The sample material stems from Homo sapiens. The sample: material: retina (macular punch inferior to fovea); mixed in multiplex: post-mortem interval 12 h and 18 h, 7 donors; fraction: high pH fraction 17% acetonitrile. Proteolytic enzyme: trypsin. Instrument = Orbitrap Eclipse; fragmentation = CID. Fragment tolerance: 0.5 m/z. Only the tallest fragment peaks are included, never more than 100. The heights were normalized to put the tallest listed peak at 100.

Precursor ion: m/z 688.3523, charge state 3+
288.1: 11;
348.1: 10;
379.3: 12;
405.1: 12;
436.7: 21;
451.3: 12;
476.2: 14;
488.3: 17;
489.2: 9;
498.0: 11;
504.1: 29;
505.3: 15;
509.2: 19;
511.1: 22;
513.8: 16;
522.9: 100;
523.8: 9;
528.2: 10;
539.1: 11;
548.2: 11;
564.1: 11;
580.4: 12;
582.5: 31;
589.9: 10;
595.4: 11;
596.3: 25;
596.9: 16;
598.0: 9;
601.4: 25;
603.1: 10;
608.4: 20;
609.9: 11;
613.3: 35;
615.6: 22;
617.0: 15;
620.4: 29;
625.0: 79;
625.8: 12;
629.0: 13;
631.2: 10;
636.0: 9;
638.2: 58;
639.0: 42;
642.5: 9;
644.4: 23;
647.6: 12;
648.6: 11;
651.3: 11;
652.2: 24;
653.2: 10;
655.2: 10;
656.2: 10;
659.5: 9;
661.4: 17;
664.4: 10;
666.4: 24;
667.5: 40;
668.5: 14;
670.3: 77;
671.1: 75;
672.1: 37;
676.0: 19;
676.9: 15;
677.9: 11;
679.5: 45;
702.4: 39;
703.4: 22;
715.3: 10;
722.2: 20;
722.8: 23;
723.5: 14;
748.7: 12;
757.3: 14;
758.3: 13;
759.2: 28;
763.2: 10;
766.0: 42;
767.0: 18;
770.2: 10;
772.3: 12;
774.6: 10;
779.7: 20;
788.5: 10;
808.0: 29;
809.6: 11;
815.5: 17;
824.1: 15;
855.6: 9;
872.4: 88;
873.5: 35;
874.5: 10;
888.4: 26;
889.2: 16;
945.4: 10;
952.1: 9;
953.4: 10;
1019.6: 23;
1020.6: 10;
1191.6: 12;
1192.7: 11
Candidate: (tmtpro)-EAN(deam)HDGDFGITLAELR
P(correct): 98%
Formula: C83[13C]7H140N22[15N]2O31 | Monoisotopic mass: 2062.0292 Da | Cleavages seen: 9 of 15 | Source protein: Plasma membrane calcium-transporting ATPase 1 (ATP2B1, P20020) | Residues: 20-35 | Species: Homo sapiens | Order taken from the database: E1-N3, D5-D7, F8-G9, L15-R16
Peak labels: y2 288.1 | b4++ 379.3 | y4 488.3 | b7++ 522.9 | b8++ or y11++ 596.3 | y5 601.4 | b3 620.4 | b9++ 625.0 | y6 702.4 | y6 M+1 703.4 | b12++ 788.5 | y7 or y15++ 815.5 | b13++ 824.1 | b5 or y8 872.4 | b14++ 888.4 | y9 1019.6 | y9 M+1 1020.6 | y11 or b8 1191.6